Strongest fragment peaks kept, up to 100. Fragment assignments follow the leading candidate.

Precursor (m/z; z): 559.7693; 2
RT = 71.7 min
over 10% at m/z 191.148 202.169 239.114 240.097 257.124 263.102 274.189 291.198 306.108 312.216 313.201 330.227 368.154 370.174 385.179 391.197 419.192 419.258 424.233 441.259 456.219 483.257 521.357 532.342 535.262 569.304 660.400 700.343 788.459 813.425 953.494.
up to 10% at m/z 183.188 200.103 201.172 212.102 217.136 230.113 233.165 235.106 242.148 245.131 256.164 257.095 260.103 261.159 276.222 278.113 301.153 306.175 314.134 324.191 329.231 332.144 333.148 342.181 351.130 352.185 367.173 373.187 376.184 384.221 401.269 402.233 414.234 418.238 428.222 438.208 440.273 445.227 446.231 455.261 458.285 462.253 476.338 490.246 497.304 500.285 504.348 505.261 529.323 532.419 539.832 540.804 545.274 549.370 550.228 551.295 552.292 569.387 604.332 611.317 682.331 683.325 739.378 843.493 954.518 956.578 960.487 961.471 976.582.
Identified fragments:
- y2+, 257.124
- y3+, 385.179
- y4+, 456.219
- y5+, 569.304
- y6+, 700.343
- y7+, 813.425
- y8+, 960.487
- b2+, 306.108
- b3+, 419.192
- b4+, 550.228
- y2-H2O+, 239.114
- y3-H2O+, 367.173
- y3-NH3+, 368.154
- y4-H2O+, 438.208
- y5-H2O+, 551.295
- y6-H2O+, 682.331
- a2+, 278.113
- a3+, 391.197
- int. LAQT, 414.234
Sequence: (+43.01)-DFLMLAQTH
Probability: 99%
PTMs: carbamylation on the N-terminus | Elemental formula: C49H75N13O15S | Theoretical neutral mass: 1117.5226 Da | Mass error: +1.3 ppm | Backbone bonds with an ion: 7 of 8 | Protein's organism: Homo sapiens | Precursor neutral mass: 1117.524 Da | Stretches of unproven order: T8-H9

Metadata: Organism(s): Homo sapiens. Precursor fragmentation: HCD.